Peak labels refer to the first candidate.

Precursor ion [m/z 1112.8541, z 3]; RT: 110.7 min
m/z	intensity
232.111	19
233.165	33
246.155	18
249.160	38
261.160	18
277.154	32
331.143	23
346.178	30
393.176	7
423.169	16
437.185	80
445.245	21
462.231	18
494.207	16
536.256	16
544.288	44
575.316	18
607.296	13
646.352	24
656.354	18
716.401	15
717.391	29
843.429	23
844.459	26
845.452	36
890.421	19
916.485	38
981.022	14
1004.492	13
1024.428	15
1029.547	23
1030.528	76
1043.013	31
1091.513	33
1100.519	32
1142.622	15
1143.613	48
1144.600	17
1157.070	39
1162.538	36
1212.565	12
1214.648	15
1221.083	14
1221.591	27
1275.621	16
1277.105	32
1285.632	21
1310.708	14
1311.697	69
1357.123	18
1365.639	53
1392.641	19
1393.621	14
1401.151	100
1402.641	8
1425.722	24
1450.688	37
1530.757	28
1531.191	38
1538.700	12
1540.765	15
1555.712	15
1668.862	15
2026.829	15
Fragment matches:
246.155: y2
462.231: y4
575.316: y5
646.352: y6
717.391: y7
845.452: y8
916.485: y9
1030.528: y10
1143.613: y11
1214.648: y12
1311.697: y13
656.354: y13²⁺
1540.765: y15
1668.862: y16
1043.013: y20²⁺
1100.519: y21²⁺
1157.070: y22²⁺
1221.591: y23²⁺
1285.632: y24²⁺
1365.639: y25²⁺
1401.151: y26²⁺
1450.688: y27²⁺
277.154: b2
437.185: b3
536.256: b4
607.296: b5
1024.428: b8
1091.513: y21-H2O²⁺
1277.105: y24-NH3²⁺
1357.123: y25-NH3²⁺
1392.641: y26-NH3²⁺
249.160: a2
331.143: int C[Carbamidomethyl]VA
423.169: int YC[Carbamidomethyl]V
494.207: int YC[Carbamidomethyl]VA
Match: IYC[Carbamidomethyl]VAC[Carbamidomethyl]QELDSDVDKDNPALNAQAALSQ[Deamidated]AR (confidence 99%)
Chemical formula: C138H222N40O52S2 | Theoretical neutral mass: 3335.5398 Da | Precursor error: +0.2 ppm | Share of listed intensity explained: 66% | Cleavages seen: 22 of 29 | Protein match: Protein ZNRD2 (ZNRD2, O60232) | Protein positions: 68-97 | Taxon: Homo sapiens | Measured neutral mass: 3335.540 Da | Residues whose order the peaks leave open: I1-Y2, S11-D14, D16-N17, S27-Q28, A29-R30

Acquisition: Species: Homo sapiens. Recorded for this sample: run type: fraction series; material: cell lysate tryptic digest; method: 2D SCX-RP UHPLC-MS/MS, long gradients; fraction: SCX 50 mM salt step. Digestion of the proteins employed trypsin. The experiment used HCD for fragmentation.